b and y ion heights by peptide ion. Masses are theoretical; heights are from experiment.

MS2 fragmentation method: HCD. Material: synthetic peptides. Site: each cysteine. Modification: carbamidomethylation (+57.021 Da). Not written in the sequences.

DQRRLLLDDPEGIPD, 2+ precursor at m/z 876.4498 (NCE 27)
(231.098) 28 [y2]
(505.791) 24 [b8²⁺]
(530.246) 4 [y5]
(563.304) 82 [b9²⁺]
(627.298) 92 [y6]
(676.352) 18 [b11²⁺]
(704.863) 10 [b12²⁺]
(742.325) 7 [y7]
(761.405) 46 [b13²⁺]
(809.931) 16 [b14²⁺]
(818.936) 70 [y14²⁺]
(895.547) 6 [b7]
(1010.574) 36 [b8]
(1125.601) 100 [b9]

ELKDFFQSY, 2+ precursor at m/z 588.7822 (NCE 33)
(182.081) 100 [y1]
(243.134) 4 [b2]
(269.113) 89 [y2]
(371.229) 2 [b3]
(397.172) 3 [y3]
(486.256) 8 [b4]
(498.245) 1 [b8²⁺]
(633.324) 13 [b5]
(780.393) 16 [b6]
(908.451) 10 [b7]
(934.430) 10 [y7]
(995.483) 3 [b8]
(1047.515) 1 [y8]

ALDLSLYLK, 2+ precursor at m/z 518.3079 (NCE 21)
(147.113) 7 [y1]
(185.128) 42 [b2]
(260.197) 4 [y2]
(300.155) 23 [b3]
(413.239) 5 [b4]
(423.260) 9 [y3]
(426.247) 1 [y7²⁺]
(482.789) 8 [y8²⁺]
(500.271) 5 [b5]
(536.344) 9 [y4]
(613.356) 4 [b6]
(623.376) 27 [y5]
(736.460) 17 [y6]
(776.419) 2 [b7]
(851.487) 100 [y7]
(889.503) 3 [b8]
(964.571) 3 [y8]

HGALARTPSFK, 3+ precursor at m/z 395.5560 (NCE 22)
(147.113) 30 [y1]
(195.088) 9 [b2]
(266.125) 5 [b3]
(294.181) 7 [y2]
(303.677) 7 [b6²⁺]
(354.201) 2 [b7²⁺]
(379.209) 5 [b4]
(381.213) 10 [y3]
(446.243) 59 [b9²⁺]
(450.246) 1 [b5]
(460.272) 5 [y8²⁺]
(478.266) 7 [y4]
(495.790) 15 [y9²⁺]
(519.778) 76 [b10²⁺]
(524.301) 100 [y10²⁺]
(579.314) 4 [y5]
(891.480) 4 [b9]

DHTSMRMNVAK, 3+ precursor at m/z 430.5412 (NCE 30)
(147.113) 44 [y1]
(218.150) 20 [y2]
(253.093) 100 [b2]
(317.218) 2 [y3]
(354.141) 10 [b3]
(364.661) 5 [b6²⁺]
(430.181) 4 [b7²⁺]
(468.741) 21 [y8²⁺]
(487.203) 79 [b8²⁺]
(519.265) 67 [y9²⁺]
(536.737) 24 [b9²⁺]
(572.255) 10 [b10²⁺]
(587.795) 2 [y10²⁺]
(859.355) 2 [b7]
(973.398) 14 [b8]

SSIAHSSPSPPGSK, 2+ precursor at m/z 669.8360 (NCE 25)
(147.113) 6 [y1]
(175.071) 2 [b2]
(234.145) 5 [y2]
(288.155) 17 [b3]
(291.166) 3 [y3]
(359.193) 15 [b4]
(388.219) 16 [y4]
(476.230) 2 [b10²⁺]
(485.272) 54 [y5]
(490.743) 55 [y10²⁺]
(496.251) 47 [b5]
(524.757) 1 [b11²⁺]
(526.262) 45 [y11²⁺]
(572.304) 5 [y6]
(582.804) 22 [y12²⁺]
(583.283) 29 [b6]
(596.783) 3 [b13²⁺]
(626.320) 4 [y13²⁺]
(669.357) 100 [y7]
(756.389) 38 [y8]
(767.368) 1 [b8]
(843.421) 70 [y9]
(854.400) 32 [b9]
(951.453) 3 [b10]
(980.480) 38 [y10]
(1051.517) 17 [y11]
(1105.527) 3 [b12]
(1164.601) 2 [y12]
(1192.559) 6 [b13]

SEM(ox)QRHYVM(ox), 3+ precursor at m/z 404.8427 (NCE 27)
(166.053) 100 [y1]
(217.082) 23 [b2]
(265.122) 21 [y2]
(393.172) 30 [b6²⁺]
(425.205) 10 [y6²⁺]
(474.703) 45 [b7²⁺]
(498.723) 41 [y7²⁺]
(524.237) 30 [b8²⁺]
(563.244) 28 [y8²⁺]
(721.345) 6 [y5]
(785.336) 22 [b6]

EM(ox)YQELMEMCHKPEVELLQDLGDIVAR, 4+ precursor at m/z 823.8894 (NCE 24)
(175.119) 11 [y1]
(246.156) 6 [y2]
(277.085) 3 [b2]
(345.224) 17 [y3]
(372.224) 5 [y7²⁺]
(429.738) 4 [y8²⁺]
(458.309) 10 [y4]
(493.767) 12 [y9²⁺]
(573.336) 13 [y5]
(630.357) 100 [y6]
(671.372) 3 [y12²⁺]
(743.441) 20 [y7]
(850.706) 14 [b20³⁺]
(858.468) 41 [y8]
(951.803) 5 [y24³⁺]
(966.531) 6 [y17²⁺]
(986.527) 28 [y9]
(1006.157) 9 [y25³⁺]
(1097.470) 14 [b17²⁺]
(1099.611) 7 [y10]
(1154.012) 16 [b18²⁺]
(1275.555) 19 [b20²⁺]
(1418.121) 5 [b23²⁺]

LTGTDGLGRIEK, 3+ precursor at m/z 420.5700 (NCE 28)
(147.113) 10 [y1]
(215.139) 17 [b2]
(276.155) 3 [y2]
(301.685) 1 [y5²⁺]
(358.227) 1 [y6²⁺]
(386.737) 20 [y7²⁺]
(389.239) 1 [y3]
(436.235) 1 [b9²⁺]
(444.251) 14 [y8²⁺]
(494.775) 16 [y9²⁺]
(523.285) 100 [y10²⁺]
(545.257) 1 [b6]
(545.341) 1 [y4]
(573.809) 91 [y11²⁺]
(602.362) 24 [y5]
(715.446) 6 [y6]
(772.468) 23 [y7]
(871.463) 3 [b9]
(887.495) 20 [y8]
(988.542) 2 [y9]
(1045.564) 1 [y10]

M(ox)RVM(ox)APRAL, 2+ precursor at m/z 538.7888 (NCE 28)
(132.102) 21 [y1]
(203.139) 24 [y2]
(437.723) 100 [b7²⁺]
(456.293) 31 [y4]
(473.241) 30 [b8²⁺]
(527.330) 32 [y5]
(621.285) 26 [b5]
(773.434) 34 [y7]

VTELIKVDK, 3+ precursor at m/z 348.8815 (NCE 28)
(147.113) 21 [y1]
(201.123) 8 [b2]
(245.155) 1 [y4²⁺]
(262.140) 27 [y2]
(301.697) 5 [y5²⁺]
(330.166) 2 [b3]
(358.239) 21 [y6²⁺]
(361.208) 40 [y3]
(422.761) 16 [y7²⁺]
(443.250) 1 [b4]
(473.284) 62 [y8²⁺]
(489.303) 59 [y4]
(602.387) 61 [y5]
(684.429) 4 [b6]
(715.471) 100 [y6]
(844.514) 12 [y7]